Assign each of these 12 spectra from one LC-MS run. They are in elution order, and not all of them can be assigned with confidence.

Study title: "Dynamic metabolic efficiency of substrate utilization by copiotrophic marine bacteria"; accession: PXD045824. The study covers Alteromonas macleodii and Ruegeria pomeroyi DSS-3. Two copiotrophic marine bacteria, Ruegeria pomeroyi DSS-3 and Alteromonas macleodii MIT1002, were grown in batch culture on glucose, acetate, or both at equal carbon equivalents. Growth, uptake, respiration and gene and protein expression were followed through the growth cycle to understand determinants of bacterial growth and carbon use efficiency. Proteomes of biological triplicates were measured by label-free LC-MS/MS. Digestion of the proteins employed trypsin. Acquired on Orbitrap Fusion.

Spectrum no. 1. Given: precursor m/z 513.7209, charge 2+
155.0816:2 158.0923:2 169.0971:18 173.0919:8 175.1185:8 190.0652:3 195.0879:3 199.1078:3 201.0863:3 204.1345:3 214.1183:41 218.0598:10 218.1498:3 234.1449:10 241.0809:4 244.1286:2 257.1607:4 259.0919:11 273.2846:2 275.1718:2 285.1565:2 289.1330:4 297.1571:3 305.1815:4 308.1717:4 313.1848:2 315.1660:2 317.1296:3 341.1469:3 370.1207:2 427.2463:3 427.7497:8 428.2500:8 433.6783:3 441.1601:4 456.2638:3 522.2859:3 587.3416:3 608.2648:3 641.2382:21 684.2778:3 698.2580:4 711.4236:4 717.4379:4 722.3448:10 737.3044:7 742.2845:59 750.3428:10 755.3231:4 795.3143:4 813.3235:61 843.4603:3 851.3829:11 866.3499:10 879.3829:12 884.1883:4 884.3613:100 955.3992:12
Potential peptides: {"AAAATEAAAEE + a sodium ion in place of a proton (+21.982 Da) (site open)": "probable, 90%"}
Explained peaks: {"y9": 884.3613, "y8": 813.3235, "y7": 742.2845, "b3": 214.1183, "y6": 641.2382, "y10": 955.3992, "b10": 879.3829, "a10": 851.3829, "y9-H2O": 866.3499, "internal AT": 173.0919, "y8-H2O": 795.3143, "y4": 441.1601, "a4": 257.1607, "internal EA": 201.0863, "internal AAT": 244.1286, "y3": 370.1207, "b4": 285.1565, "internal AAAT": 315.1660, "internal AT-H2O": 155.0816}

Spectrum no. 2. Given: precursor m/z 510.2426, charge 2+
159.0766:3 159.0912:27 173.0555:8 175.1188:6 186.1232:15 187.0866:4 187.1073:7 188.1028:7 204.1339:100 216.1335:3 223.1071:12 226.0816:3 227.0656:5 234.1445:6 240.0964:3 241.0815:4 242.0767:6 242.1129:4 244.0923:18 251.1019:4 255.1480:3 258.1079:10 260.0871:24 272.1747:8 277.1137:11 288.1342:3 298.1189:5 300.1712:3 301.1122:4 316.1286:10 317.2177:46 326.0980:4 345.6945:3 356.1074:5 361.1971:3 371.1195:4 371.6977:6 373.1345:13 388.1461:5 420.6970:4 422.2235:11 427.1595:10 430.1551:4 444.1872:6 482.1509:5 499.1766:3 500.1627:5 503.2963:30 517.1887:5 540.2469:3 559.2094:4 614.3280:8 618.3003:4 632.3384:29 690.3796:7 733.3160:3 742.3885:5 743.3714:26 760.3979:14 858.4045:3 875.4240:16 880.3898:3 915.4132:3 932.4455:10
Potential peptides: {"SGDQEWLGK": "confident, 99%"}
Explained peaks: {"y2": 204.1339, "y3": 317.2177, "y4": 503.2963, "y5": 632.3384, "immonium W": 159.0912, "y6-NH3": 743.3714, "b3": 260.0871, "internal DQ": 244.0923, "y7": 875.4240, "y2-H2O": 186.1232, "y6": 760.3979, "internal DQE": 373.1345, "internal QE": 258.1079, "y8": 932.4455, "internal EW": 316.1286, "y5-H2O": 614.3280, "internal GD": 173.0555, "internal WL-CO": 272.1747, "y2-NH3": 187.1073, "internal QEW": 444.1872, "b3-H2O": 242.0767, "y6-H2O^2+": 371.6977, "y6-H2O": 742.3885, "internal EW-H2O": 298.1189, "b5": 517.1887, "b5-NH3": 500.1627, "b4": 388.1461, "b4-NH3": 371.1195, "internal GDQ": 301.1122, "internal DQEW": 559.2094, "internal GDQE": 430.1551, "b5-H2O": 499.1766, "internal EW-CO": 288.1342, "internal QE-H2O": 240.0964, "internal WL": 300.1712, "y7-NH3": 858.4045, "y8-NH3": 915.4132}

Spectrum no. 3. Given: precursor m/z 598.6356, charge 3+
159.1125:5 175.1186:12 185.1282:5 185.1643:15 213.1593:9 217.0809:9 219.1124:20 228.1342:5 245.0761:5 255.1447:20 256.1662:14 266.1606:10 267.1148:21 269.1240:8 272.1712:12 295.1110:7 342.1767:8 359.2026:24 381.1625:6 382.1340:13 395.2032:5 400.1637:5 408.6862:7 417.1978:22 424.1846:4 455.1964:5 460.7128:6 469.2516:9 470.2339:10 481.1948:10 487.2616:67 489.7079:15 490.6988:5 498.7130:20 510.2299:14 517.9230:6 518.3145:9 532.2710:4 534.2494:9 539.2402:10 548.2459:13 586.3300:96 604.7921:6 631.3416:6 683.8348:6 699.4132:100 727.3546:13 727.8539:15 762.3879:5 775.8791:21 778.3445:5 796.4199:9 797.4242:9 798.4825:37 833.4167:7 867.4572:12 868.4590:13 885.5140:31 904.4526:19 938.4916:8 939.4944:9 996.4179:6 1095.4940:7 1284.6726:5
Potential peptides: {"N(deam)EHKPGNMSVLVQSPR": "probable, 95%"}
Explained peaks: {"y6": 699.4132, "y5": 586.3300, "y4": 487.2616, "y7": 798.4825, "y8": 885.5140, "y3": 359.2026, "y2-NH3": 255.1447, "b9^2+": 498.7130, "internal VL-CO": 185.1643, "b9-H2O^2+": 489.7079, "b4": 510.2299, "b10^2+": 548.2459, "b3": 382.1340, "y1": 175.1186, "y2": 272.1712, "b10-H2O^2+": 539.2402, "y4-NH3": 470.2339, "internal HK": 266.1606, "a2": 217.0809, "y4-H2O": 469.2516, "internal VL": 213.1593, "internal PGN": 269.1240, "y3-NH3": 342.1767, "b10": 1095.4940, "b11^2+": 604.7921, "b9": 996.4179, "b7-NH3^2+": 381.1625, "b8^2+": 455.1964, "y12": 1284.6726, "b7": 778.3445, "internal VQ": 228.1342, "b2": 245.0761, "internal EHK": 395.2032, "internal PGNM": 400.1637}

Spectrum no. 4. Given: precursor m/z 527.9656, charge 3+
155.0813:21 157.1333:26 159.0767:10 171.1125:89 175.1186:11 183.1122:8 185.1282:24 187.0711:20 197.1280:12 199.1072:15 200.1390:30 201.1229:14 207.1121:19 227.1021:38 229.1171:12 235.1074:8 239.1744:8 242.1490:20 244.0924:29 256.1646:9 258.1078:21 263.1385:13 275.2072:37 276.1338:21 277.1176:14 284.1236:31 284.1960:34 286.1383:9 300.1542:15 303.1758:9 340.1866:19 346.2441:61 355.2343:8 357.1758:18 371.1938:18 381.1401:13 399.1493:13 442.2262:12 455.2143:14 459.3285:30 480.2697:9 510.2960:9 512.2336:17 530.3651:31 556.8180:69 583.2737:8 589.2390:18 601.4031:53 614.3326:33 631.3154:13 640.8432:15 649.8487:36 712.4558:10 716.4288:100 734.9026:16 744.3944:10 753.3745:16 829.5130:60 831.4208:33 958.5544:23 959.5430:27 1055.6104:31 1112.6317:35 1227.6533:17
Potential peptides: no confident match

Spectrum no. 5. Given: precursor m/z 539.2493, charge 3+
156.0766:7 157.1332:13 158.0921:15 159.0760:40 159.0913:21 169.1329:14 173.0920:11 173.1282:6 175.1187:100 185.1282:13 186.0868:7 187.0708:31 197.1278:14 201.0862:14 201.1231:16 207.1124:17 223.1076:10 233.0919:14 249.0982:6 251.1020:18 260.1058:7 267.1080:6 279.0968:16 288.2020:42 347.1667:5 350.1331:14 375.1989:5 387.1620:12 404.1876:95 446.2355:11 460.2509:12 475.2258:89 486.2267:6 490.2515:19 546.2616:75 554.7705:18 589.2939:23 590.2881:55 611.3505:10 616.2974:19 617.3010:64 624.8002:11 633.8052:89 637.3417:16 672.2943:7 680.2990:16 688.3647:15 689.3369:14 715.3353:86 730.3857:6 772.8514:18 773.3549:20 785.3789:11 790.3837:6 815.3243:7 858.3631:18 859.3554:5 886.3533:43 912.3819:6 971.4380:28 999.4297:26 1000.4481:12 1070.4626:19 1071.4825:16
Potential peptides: {"ADYSAEVGALAAAGGDR with a sodium ion in place of a proton (+21.982 Da) (unlocalised)": "probable, 90%"}
Explained peaks: {"y1": 175.1187, "y4": 404.1876, "y14^2+": 633.8052, "y5": 475.2258, "y15^2+": 715.3353, "y6": 546.2616, "y7": 617.3010, "y13^2+": 590.2881, "b9": 886.3533, "a2": 159.0760, "b2": 187.0708, "a10": 971.4380, "b10": 999.4297, "y16^2+ isotope": 773.3549, "y12^2+": 554.7705, "internal YS": 251.1020, "y16^2+": 772.8514, "a9": 858.3631, "internal DY": 279.0968, "y1-NH3": 158.0921, "internal YS-H2O": 233.0919, "b3": 350.1331, "internal AL-CO": 157.1332, "internal AL": 185.1282, "y4-NH3": 387.1620, "y14-H2O^2+": 624.8002, "internal YS-CO": 223.1076, "internal AGG": 186.0868, "b8": 815.3243, "y8": 730.3857, "y3": 347.1667}

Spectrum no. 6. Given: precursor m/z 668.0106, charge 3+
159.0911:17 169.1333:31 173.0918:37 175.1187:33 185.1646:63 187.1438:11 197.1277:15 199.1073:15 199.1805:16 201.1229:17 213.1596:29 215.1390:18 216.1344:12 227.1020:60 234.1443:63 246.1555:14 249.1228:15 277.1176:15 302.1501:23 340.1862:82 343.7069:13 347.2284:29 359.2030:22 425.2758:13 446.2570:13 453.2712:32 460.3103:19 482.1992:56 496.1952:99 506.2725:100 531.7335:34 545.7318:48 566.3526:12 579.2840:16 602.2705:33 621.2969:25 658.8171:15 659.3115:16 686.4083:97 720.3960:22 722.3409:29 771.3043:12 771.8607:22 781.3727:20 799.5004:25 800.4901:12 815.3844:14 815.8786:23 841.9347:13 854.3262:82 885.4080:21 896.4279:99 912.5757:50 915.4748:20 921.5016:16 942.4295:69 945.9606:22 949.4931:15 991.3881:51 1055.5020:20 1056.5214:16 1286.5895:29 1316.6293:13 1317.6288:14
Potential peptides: {"ATFENPGDHVLLPEIISK with a sodium ion in place of a proton (+21.982 Da) (unlocalised)": "probable, 90%"}
Explained peaks: {"b9^2+": 496.1952, "y6": 686.4083, "b8": 854.3262, "internal LPE": 340.1862, "y2": 234.1443, "b9": 991.3881, "y8": 912.5757, "b10^2+": 545.7318, "b2": 173.0918, "b11^2+": 602.2705, "internal LLPE": 453.2712, "y3": 347.2284, "y7": 799.5004, "b3-H2O": 302.1501, "b14^2+": 771.8607, "y13^2+": 720.3960, "y16^2+": 915.4748, "y4": 460.3103, "b12^2+": 658.8171, "b12 isotope": 1317.6288, "y6^2+": 343.7069, "b12": 1316.6293, "y15^2+": 841.9347, "y2-H2O": 216.1344}

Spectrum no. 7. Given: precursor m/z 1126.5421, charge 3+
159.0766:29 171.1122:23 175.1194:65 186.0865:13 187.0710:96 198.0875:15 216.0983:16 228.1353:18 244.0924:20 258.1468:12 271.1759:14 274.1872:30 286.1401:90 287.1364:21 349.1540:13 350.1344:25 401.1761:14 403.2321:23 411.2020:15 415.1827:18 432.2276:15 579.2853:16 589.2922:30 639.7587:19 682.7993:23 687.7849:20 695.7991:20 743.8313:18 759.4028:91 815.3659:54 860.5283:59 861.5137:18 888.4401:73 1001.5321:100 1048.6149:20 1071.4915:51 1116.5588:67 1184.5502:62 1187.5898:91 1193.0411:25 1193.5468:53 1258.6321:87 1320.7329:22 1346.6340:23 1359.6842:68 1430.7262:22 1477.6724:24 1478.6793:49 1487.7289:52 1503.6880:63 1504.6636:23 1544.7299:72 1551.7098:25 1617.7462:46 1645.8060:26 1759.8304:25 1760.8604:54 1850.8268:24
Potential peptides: {"LGGAQMSEMHSNFLINTGGATAADLEGLGEEVR as its M+2 isotope": "probable, 95%"}
Explained peaks: {"y9": 1001.5321, "internal AD": 187.0710, "y7": 759.4028, "y11": 1187.5898, "y5-H2O^2+": 286.1401, "y12": 1258.6321, "y8": 888.4401, "y16": 1544.7299, "y13": 1359.6842, "y10": 1116.5588, "y1": 175.1194, "b14": 1503.6880, "y15": 1487.7289, "b30-NH3^2+": 1478.6793, "y2": 274.1872, "y5": 589.2922, "internal TG": 159.0766, "y17": 1645.8060, "b31^2+": 1551.7098, "y18": 1759.8304, "b2": 171.1122, "y3": 403.2321, "y14": 1430.7262, "internal TGGA": 287.1364, "b13^2+": 695.7991, "internal DLEG": 415.1827, "b14-NH3^2+": 743.8313, "b3": 228.1353, "internal NT": 216.0983, "internal NT-H2O": 198.0875, "internal SNF": 349.1540, "internal GGA": 186.0865}

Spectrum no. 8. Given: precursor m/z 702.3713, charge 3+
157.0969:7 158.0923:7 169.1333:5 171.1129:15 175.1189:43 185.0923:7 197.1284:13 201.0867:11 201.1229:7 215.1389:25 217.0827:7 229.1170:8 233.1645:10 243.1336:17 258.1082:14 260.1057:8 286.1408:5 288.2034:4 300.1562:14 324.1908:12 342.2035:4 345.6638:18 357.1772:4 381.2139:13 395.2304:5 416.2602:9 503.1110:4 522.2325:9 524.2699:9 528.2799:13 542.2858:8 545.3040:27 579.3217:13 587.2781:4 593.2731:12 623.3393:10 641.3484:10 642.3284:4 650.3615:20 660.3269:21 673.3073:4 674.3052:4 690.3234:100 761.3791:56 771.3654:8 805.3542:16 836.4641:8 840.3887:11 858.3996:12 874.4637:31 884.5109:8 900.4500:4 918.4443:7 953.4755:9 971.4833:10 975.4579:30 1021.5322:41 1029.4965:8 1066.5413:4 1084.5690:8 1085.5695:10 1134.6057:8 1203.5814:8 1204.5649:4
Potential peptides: {"PSPVFGGESLLFLTDEQLR": "confident, 99%"}
Explained peaks: {"y6": 761.3791, "y1": 175.1189, "y8": 1021.5322, "y7": 874.4637, "y4": 545.3040, "internal LT": 215.1389, "y5": 660.3269, "internal EQ": 258.1082, "internal PV": 197.1284, "b4": 381.2139, "b5": 528.2799, "b9": 858.3996, "b9-H2O": 840.3887, "b10": 971.4833, "b11 isotope": 1085.5695, "b10-H2O": 953.4755, "y3": 416.2602, "b11": 1084.5690, "y9": 1134.6057, "b8": 771.3654, "b2": 185.0923, "y1-NH3": 158.0923, "internal SL": 201.1229, "internal ES": 217.0827, "a2": 157.0969, "internal PV-CO": 169.1333, "y2": 288.2034, "b7": 642.3284, "internal PVFGGE": 587.2781}

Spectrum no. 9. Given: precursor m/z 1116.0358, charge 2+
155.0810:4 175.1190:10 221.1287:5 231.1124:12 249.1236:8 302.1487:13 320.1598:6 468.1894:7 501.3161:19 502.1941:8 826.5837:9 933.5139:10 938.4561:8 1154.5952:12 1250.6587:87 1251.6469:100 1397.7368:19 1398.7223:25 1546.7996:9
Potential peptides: {"FTAYSDFFPGYFVADQVVR as its M+2 isotope": "probable, 90%"}
Explained peaks: {"y11": 1250.6587, "y4": 501.3161, "y12": 1397.7368, "b3-H2O": 302.1487, "b2-H2O": 231.1124, "y1": 175.1190, "y8": 933.5139, "b2": 249.1236, "b3": 320.1598, "a2": 221.1287, "internal PG": 155.0810}

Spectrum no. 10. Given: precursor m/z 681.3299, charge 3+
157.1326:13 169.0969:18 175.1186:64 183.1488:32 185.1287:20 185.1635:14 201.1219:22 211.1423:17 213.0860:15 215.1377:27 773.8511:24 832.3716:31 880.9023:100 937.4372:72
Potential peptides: {"APLVDVMEEDLNQFLMR with a sodium ion in place of a proton (+21.982 Da); the site is not settled": "unlikely, 30%", "RMLHKDSDIGDYDHLAR": "unlikely, 10%"}
More than one sequence is compatible with the scan.
Explained peaks, taking the likeliest candidate: {"y14^2+": 880.9023, "y15^2+": 937.4372, "y1": 175.1186, "internal PL-CO": 183.1488, "y12^2+": 773.8511, "b2": 169.0969, "internal PL": 211.1423}

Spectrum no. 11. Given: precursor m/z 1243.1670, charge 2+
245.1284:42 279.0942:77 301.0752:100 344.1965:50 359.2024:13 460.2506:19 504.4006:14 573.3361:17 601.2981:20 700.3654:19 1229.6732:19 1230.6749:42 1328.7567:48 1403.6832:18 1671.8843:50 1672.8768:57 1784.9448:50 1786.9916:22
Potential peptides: {"VAADPFVIEDVVTAEILELTPSR as its M+1 isotope": "probable, 90%"}
Explained peaks: {"y15 isotope": 1672.8768, "internal PFV": 344.1965, "y15": 1671.8843, "internal PF": 245.1284, "y11 isotope": 1230.6749, "b6": 601.2981, "y4": 460.2506, "y11": 1229.6732, "b7": 700.3654, "y5": 573.3361, "y3": 359.2024}

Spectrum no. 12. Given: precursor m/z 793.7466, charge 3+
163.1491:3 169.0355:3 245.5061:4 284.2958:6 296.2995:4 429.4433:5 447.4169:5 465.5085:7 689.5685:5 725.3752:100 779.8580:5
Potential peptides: not identified